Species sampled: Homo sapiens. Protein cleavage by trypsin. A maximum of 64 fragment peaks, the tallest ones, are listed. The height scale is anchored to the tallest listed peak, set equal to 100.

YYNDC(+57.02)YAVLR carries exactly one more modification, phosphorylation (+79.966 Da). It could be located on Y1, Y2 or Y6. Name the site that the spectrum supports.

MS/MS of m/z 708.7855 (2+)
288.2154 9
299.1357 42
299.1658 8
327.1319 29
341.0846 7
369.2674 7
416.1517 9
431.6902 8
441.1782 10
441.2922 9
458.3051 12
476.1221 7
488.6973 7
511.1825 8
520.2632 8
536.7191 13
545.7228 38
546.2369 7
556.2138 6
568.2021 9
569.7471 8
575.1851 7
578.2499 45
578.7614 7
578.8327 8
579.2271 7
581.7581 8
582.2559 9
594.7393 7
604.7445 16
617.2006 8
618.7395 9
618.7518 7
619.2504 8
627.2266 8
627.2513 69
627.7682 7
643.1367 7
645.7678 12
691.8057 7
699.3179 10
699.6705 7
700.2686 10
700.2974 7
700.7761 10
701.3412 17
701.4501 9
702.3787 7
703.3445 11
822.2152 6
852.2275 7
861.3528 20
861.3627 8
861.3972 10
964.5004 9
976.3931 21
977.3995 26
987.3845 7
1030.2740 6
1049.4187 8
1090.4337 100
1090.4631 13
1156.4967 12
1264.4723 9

The modification is assigned to Y6: YYNDC(+57.02)Y(+79.97)AVLR. The modification must be on Y6, not on Y2, to fit b(2) at 327.1319, y(8)++ at 545.7228 and y(8) at 1090.4337. Evidence: y(8)++ at 545.7228, y(9)++ at 627.2513 and y(8) at 1090.4337. Fits Y6. Does not fit Y1.

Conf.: 0.99
Marked peaks: 299.1357: a(2), 327.1319: b(2), 441.1782: b(3), 458.3051: y(4), 488.6973: y(7)++, 536.7191: y(8)-H2O++, 545.7228: y(8)++, 618.7395: y(9)-NH3++, 627.2513: y(9)++, 700.2686: p-NH3++, 700.7761: p-NH3++ isotope, 701.3412: y(5), 861.3627: y(6), 976.3931: y(7), 1090.4337: y(8)